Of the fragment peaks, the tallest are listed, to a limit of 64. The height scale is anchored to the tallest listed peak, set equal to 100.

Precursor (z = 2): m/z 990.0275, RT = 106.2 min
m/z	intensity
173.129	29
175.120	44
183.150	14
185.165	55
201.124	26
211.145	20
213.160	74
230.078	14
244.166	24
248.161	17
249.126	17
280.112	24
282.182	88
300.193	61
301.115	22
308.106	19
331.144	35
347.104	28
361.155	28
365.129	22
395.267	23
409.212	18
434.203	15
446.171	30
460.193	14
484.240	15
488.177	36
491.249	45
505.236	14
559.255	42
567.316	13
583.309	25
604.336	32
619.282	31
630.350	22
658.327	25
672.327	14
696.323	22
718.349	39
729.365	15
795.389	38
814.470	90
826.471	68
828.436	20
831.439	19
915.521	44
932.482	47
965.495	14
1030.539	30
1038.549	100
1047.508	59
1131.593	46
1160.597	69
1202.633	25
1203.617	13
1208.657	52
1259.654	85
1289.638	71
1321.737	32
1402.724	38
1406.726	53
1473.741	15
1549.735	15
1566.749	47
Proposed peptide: VLDC[+57.0215]AVLGIPDPVTGEVPK
Conf.: 0.99
Competing matches: none
Modified residues: carbamidomethylation on C4
Formula: C88H147N21O28S
Calculated monoisotopic mass: 1978.0445 Da
Explained intensity: 29%
Backbone bonds with an ion: 8 of 18
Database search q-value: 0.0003
Assigned peaks: 185.165 -> a2, 213.160 -> b2, 244.166 -> y2, 300.193 -> a3, 331.144 -> int. C[+57.0215]AV, 347.104 -> int. DC[+57.0215]A, 409.212 -> int. PDPV, 446.171 -> int. DC[+57.0215]AV, 484.240 -> int. PVTGE, 559.255 -> b5, 567.316 -> y11-H2O++, 583.309 -> int. PVTGEV, 630.350 -> y6, 658.327 -> b6, 826.471 -> y8, 828.436 -> b8, 1208.657 -> y12, 1321.737 -> y13
Likely also present: EFNDALELDTIVNASGDR, 2+, precursor 989.97. Ions: 175.120 -> y1, 434.203 -> y4, 505.236 -> y5, 619.282 -> y6, 718.349 -> y7, 831.439 -> y8, 932.482 -> y9, 1047.508 -> y10, 1160.597 -> y11, 1289.638 -> y12, 1402.724 -> y13

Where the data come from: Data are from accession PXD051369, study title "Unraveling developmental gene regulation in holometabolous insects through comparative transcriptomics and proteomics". The origin of the sample is Bombyx mori. The sample: material: whole animal; time: pupa, day 3 post-pupation; stage: pupa. The digesting enzyme was trypsin. MS/MS on Orbitrap Exploris 480, fragmentation by HCD.